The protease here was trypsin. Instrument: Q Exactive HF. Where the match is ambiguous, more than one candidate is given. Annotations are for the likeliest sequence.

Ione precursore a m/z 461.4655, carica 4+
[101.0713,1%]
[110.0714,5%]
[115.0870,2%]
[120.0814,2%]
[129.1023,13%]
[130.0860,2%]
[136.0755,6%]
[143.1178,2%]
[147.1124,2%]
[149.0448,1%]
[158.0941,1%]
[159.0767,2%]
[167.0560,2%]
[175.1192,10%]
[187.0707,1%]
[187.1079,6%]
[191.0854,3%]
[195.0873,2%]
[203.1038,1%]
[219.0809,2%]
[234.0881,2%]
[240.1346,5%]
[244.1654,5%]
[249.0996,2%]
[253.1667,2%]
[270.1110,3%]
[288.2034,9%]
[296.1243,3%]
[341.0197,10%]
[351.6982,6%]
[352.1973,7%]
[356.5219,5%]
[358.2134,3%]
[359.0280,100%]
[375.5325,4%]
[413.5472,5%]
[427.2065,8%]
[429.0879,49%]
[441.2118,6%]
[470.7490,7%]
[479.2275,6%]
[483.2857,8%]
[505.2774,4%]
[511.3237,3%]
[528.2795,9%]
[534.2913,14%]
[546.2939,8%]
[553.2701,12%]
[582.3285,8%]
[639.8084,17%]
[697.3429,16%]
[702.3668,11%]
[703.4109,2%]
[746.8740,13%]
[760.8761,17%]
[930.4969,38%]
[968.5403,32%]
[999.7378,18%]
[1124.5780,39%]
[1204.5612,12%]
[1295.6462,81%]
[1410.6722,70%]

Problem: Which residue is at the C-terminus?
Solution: It is arginine (R).

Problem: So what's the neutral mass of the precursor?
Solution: That works out to 1841.833 Da: (m/z − 1.00728) × 4.

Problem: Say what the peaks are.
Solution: y11 (1295.6462), y12 (1410.6722), y9 (1124.5780), y7 (930.4969), y11-17^2 (639.8084), y1 (175.1192), y4-18 (528.2795), y2 (288.2034), y4 (546.2939), y5^2 (351.6982), y8^3 (356.5219), y10^3 (413.5472), immonium H (110.0714), y9^3 (375.5325), b3-64 (270.1110), a2 (191.0854), int(AD-28) (159.0767), b2 (219.0809), int(GH) (195.0873), int(AD) (187.0707), y1-17 (158.0941)

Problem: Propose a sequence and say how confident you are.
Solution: {"M[Oxidation]ADVDGNGHIDREELR": "confident, 99%"}